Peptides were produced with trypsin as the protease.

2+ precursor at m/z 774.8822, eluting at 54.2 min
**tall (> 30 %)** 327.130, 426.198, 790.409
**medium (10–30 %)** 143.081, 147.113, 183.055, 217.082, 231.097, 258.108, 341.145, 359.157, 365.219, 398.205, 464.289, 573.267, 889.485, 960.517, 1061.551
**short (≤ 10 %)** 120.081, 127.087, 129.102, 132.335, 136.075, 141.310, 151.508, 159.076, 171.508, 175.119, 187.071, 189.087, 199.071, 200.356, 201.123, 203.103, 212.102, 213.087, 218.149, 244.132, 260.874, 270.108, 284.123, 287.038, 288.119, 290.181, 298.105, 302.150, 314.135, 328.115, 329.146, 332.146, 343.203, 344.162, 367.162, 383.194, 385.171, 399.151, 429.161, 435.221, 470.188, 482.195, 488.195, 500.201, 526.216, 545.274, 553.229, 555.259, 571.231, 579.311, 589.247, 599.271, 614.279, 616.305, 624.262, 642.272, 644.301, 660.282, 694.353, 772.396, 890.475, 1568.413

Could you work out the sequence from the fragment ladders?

The precursor at m/z 774.8822 with charge 2+ has a neutral mass of 1547.750 Da.

The y ions, taken from the C-terminus, build up from water plus a proton (19.018):
y1 147.113: +128.095 = K
y2 218.149: +71.036 = A
y3 365.219: +147.070 = F
y4 464.289: +99.070 = V
y5 579.311: +115.022 = D
y7 790.409: +211.098 = a gap that may be N + P (this step gives no order)
y8 889.485: +99.076 = V
y9 960.517: +71.032 = A
y10 1061.551: +101.034 = T
Beyond the last y ion, up to the whole peptide (MH+): 487.21 = a gap, not read here

b series (read from the N-terminus; start 1.007, a proton):
b2 143.081: +142.074 = possibly A + A
b3 258.108: +115.027 = D
b4 359.157: +101.049 = T
b5 488.195: +129.038 = E
b6 589.247: +101.052 = T
b7 660.282: +71.035 = A

The steps fix (142.074 Da)DTETAV(211.098 Da)DVFAK, where a mass stands for residues that they leave open.

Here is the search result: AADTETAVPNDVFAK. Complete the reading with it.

142.074 = AA (calculated 142.074)
211.098 = PN (calculated 211.096)
Peptide mass: 1547.747 Da (calculated).

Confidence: 0.99
Fragment annotation:
* 120.08 = F immonium
* 129.10 = y(1)-H2O
* 143.08 = b(2)
* 147.11 = y(1)
* 159.08 = int. AD-CO
* 187.07 = int. AD
* 189.09 = int. DT-CO
* 199.07 = int. DT-H2O
* 201.12 = y(2)-NH3
* 203.10 = int. TE-CO
* 212.10 = int. PN
* 213.09 = int. TE-H2O
* 217.08 = int. DT
* 218.15 = y(2)
* 231.10 = int. TE
* 258.11 = b(3)
* 270.11 = int. ADT-H2O
* 288.12 = int. ADT
* 314.14 = int. TET-H2O
* 327.13 = int. PND
* 329.15 = int. NDV
* 332.15 = int. TET
* 341.15 = b(4)-H2O
* 359.16 = b(4)
* 365.22 = y(3)
* 426.20 = int. VPND
* 464.29 = y(4)
* 470.19 = b(5)-H2O
* 488.20 = b(5)
* 571.23 = b(6)-H2O
* 573.27 = int. PNDVF
* 579.31 = y(5)
* 589.25 = b(6)
* 642.27 = b(7)-H2O
* 644.30 = int. PNDVFA
* 660.28 = b(7)
* 772.40 = y(7)-H2O
* 790.41 = y(7)
* 889.49 = y(8)
* 960.52 = y(9)
* 1061.55 = y(10)